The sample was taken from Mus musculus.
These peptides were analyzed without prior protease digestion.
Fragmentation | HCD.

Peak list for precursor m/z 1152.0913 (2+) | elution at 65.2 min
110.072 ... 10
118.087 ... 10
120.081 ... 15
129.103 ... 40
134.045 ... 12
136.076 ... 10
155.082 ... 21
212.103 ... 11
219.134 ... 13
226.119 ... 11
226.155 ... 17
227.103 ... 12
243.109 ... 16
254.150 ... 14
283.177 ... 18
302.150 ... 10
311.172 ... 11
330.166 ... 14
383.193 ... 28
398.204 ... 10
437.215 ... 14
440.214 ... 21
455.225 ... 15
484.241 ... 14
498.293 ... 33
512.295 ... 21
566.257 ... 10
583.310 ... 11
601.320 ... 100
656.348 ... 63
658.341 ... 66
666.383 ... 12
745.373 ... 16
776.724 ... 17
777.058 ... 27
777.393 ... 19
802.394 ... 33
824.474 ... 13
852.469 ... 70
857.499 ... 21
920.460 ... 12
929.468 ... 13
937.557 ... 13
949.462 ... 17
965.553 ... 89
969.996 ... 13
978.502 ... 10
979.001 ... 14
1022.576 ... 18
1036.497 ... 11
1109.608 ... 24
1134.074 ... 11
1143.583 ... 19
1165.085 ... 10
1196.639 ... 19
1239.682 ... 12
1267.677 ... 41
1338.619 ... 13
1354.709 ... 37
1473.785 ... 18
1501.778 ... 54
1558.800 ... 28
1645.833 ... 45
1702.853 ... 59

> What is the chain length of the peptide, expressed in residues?
Length: 24 residues.

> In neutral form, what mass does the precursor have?
Using (m/z − 1.00728) × 2, the mass is 2302.168 Da.

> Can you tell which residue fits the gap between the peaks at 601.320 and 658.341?
Gap 57.021: glycine (G), residue mass 57.021.

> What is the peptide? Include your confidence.
NQLRGSPVLGSSASFGSGPGVETV
Confidence in the match: high

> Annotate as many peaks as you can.
y6 601.320
b9 965.553
b8 852.469
y7 658.341
b6 656.348
b18 1702.853
b15 1501.778
b17 1645.833
b13 1267.677
b14 1354.709
y9 802.394
b16 1558.800
PGVE internal 383.193
b11 1109.608
b4 512.295
GP internal 155.082
precursor-NH3^2 1143.583
b12 1196.639
b10 1022.576
a15 1473.785
y10 949.462
y8 745.373
b2 243.109
immonium F 120.081
PGV internal 254.150
PGVET internal 484.241
b21^2 iso1 979.001
y3-H2O 330.166
a8 824.474
y15 1338.619
a9 937.557
b21-NH3^2 969.996
y2 219.134
a13 1239.682
b20-NH3^2 920.460
GPG internal 212.103
GPGV internal 311.172
y6-H2O 583.310
y11 1036.497
b21^2 978.502
y1 118.087

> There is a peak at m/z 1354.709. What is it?
The signal at m/z 1354.709 corresponds to b14, namely the first 14 residues (NQLRGSPVLGSSAS), charge 1+.

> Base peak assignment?
m/z 601.320 = y6; the last 6 residues (PGVETV), charge 1+.

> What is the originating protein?
Epsin-2 (Epn2, Q8CHU3), residues 521 to 544.